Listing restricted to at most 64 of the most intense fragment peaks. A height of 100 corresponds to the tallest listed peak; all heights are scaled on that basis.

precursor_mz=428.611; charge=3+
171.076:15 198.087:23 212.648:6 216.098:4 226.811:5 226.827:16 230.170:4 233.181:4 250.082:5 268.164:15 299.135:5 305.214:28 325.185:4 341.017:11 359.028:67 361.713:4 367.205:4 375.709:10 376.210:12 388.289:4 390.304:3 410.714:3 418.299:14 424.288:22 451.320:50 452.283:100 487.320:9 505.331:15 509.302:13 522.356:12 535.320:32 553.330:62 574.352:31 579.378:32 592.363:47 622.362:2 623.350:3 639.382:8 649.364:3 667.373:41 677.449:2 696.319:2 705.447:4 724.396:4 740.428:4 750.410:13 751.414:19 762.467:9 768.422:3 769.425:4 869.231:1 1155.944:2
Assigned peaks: 451.320 is y1+ +K[TMTpro], 522.356 is y2+ +A, 579.378 is y3+ +G, 418.299 is b1+ +[TMTpro]-L, 505.331 is b2+ +S, 592.363 is b3+ +S, 705.447 is b4+ +L, 762.467 is b5+ +G, 487.320 is b2-H2O+, 574.352 is b3-H2O+, 390.304 is a1+, 677.449 is a4+, 305.214 is intact tag
Potential peptides:
* [TMTpro]-LSSLGAK[TMTpro] [0.98]
PTMs: a TMTpro tag on the N-terminus and a TMTpro tag on K7; Monoisotopic mass: 1282.8106 Da; Cleavages seen: 6 of 6; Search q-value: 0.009; Protein match: UDP-N-acetylglucosamine 1-carboxyvinyltransferase (murA, Q6MRK7); Position in protein: 403-409; Neutral mass: 1282.811 Da; Stretches of unproven order: none

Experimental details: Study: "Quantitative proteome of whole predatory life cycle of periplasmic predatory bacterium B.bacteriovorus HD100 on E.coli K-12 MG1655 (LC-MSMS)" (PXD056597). The sample material stems from Bdellovibrio bacteriovorus HD100. Sample details: strain: HD100 and K-12 MG1655; material: cell pellet; genotype: wild type; medium: Ca/HEPES buffer. enzyme=trypsin. The spectra were recorded on Orbitrap Fusion Lumos.